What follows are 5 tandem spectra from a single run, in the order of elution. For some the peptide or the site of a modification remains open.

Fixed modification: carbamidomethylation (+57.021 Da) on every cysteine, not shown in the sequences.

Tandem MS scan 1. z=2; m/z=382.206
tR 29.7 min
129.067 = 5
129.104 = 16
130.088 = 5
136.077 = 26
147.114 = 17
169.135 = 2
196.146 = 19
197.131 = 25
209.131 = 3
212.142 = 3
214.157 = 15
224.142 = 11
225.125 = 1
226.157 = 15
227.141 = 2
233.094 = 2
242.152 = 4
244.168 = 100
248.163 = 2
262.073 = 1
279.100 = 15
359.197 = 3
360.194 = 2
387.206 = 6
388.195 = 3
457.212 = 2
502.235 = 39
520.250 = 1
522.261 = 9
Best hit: QIYDPK
Confidence: 0.95
Elemental formula: C35H54N8O11
Calculated mass: 762.3912 Da
Protein match: Calponin-2 (CNN2, Q99439)
Location: 267-272
What each peak is:
m/z 147.114: y1
m/z 244.168: y2
m/z 359.197: y3
m/z 522.261: y4
m/z 242.152: b2
m/z 520.250: b4
m/z 129.104: y1-H2O
m/z 130.088: y1-NH3
m/z 226.157: y2-H2O
m/z 227.141: y2-NH3
m/z 224.142: b2-H2O
m/z 225.125: b2-NH3
m/z 387.206: b3-H2O
m/z 388.195: b3-NH3
m/z 502.235: b4-H2O
m/z 214.157: a2
m/z 279.100: internal YD
m/z 136.077: Y immonium

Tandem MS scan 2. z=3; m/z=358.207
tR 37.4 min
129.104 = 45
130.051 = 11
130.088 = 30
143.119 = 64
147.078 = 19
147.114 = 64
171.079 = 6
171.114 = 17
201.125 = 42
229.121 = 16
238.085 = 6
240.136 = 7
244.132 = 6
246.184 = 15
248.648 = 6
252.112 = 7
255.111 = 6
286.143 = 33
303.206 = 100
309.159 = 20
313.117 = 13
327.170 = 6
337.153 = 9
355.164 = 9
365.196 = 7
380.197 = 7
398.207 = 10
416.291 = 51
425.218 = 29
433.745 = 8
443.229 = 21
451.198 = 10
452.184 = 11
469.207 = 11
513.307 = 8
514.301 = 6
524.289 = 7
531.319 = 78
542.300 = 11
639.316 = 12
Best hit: GLQSGVDIGVK
Confidence: 0.99
Elemental formula: C46H81N13O16
Calculated mass: 1071.5924 Da
Protein match: Calponin-2 (CNN2, Q99439)
Location: 135-145
What each peak is:
m/z 147.114: y1
m/z 246.184: y2
m/z 303.206: y3
m/z 416.291: y4
m/z 531.319: y5
m/z 171.114: b2
m/z 443.229: b5
m/z 542.300: b6
m/z 129.104: y1-H2O
m/z 130.088: y1-NH3
m/z 513.307: y5-H2O
m/z 425.218: b5-H2O
m/z 524.289: b6-H2O
m/z 639.316: b7-H2O
m/z 143.119: a2
m/z 514.301: a6
m/z 201.125: internal DI-CO
m/z 229.121: internal DI
m/z 244.132: internal SGV
m/z 286.143: internal DIG

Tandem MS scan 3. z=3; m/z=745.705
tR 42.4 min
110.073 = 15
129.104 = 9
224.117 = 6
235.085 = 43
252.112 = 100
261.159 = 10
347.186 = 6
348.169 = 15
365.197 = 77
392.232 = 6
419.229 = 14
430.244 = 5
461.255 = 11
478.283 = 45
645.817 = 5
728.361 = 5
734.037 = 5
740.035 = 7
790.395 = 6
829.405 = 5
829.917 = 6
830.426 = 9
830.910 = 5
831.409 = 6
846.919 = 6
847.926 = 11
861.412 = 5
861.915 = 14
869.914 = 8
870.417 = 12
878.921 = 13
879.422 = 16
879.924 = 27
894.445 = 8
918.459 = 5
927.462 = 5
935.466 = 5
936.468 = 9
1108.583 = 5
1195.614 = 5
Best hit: NHILPPMDHSTISLQ[+0.9840]MGTNK
Confidence: 0.85
Close rivals: NHILPPMDHSTISLQMGTNK isolated at M+1 [0.05]
The 1 Da shift has two readings: isotope or deamidation.
Elemental formula: C95H155N27O31S2
Calculated mass: 2234.0824 Da
Protein match: Calponin-2 (CNN2, Q99439)
Location: 195-214
What each peak is under the best match:
m/z 261.159: y2
m/z 419.229: y4
m/z 252.112: b2
m/z 365.197: b3
m/z 478.283: b4
m/z 918.459: b8
m/z 129.104: y1-H2O
m/z 870.417: y16-H2O++
m/z 235.085: b2-NH3
m/z 347.186: b3-H2O
m/z 348.169: b3-NH3
m/z 461.255: b4-NH3
m/z 224.117: a2
m/z 740.035: precursor-NH3+++
m/z 110.073: H immonium

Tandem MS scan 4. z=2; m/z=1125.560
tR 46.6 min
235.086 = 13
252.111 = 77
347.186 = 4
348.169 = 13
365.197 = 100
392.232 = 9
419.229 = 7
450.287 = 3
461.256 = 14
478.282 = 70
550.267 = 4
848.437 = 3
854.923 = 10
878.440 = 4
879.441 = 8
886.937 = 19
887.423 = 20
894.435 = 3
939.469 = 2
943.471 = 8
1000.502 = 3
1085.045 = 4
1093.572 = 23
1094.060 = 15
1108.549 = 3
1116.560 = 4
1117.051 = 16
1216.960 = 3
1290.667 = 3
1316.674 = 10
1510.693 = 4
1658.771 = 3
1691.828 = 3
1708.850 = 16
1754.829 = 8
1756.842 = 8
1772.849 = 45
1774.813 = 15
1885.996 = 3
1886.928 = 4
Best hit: NHILPPM[+15.9949]DHSTISLQMGTNK
Confidence: 0.90
Elemental formula: C95H156N28O31S2
Calculated mass: 2249.0933 Da
Protein match: Calponin-2 (CNN2, Q99439)
Location: 195-214
What each peak is:
m/z 419.229: y4
m/z 550.267: y5
m/z 1316.674: y12
m/z 1772.849: y16
m/z 943.471: y17++
m/z 252.111: b2
m/z 365.197: b3
m/z 478.282: b4
m/z 1658.771: y15-NH3
m/z 1708.850: y16-CH4SO
m/z 1754.829: y16-H2O
m/z 235.086: b2-NH3
m/z 347.186: b3-H2O
m/z 348.169: b3-NH3
m/z 461.256: b4-NH3
m/z 450.287: a4
m/z 1093.572: precursor-CH4SO++
m/z 1116.560: precursor-H2O++
m/z 1117.051: precursor-NH3++

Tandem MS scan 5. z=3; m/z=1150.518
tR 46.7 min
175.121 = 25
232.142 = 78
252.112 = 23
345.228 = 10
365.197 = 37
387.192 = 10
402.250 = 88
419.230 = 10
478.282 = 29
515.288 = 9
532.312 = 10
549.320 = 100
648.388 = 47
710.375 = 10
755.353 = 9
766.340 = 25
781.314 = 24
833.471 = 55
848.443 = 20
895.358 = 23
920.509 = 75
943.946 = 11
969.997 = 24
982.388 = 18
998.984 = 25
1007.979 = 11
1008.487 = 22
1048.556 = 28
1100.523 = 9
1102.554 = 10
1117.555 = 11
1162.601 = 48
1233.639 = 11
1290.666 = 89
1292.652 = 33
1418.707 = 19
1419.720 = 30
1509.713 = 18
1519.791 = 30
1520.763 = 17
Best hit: [+42.0106]-LGTDKCDNSSMSLQMGYTQGANQSGQVFGLGR
Confidence: 0.75
Close rivals: LGTDK[+42.0106]CDNSSMSLQMGYTQGANQSGQVFGLGR [0.15]
The peaks do not settle the modification site.
Protein match: Calponin-2 (CNN2, Q99439)
Location: 235-266
What each peak is under the best match:
m/z 175.121: y1
m/z 232.142: y2
m/z 345.228: y3
m/z 402.250: y4
m/z 549.320: y5
m/z 648.388: y6
m/z 833.471: y8
m/z 920.509: y9
m/z 1048.556: y10
m/z 1162.601: y11
m/z 1233.639: y12
m/z 1290.666: y13
m/z 1519.791: y15

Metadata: Species of origin: Homo sapiens. Proteins were cut into peptides with trypsin. How were the ions fragmented? By HCD.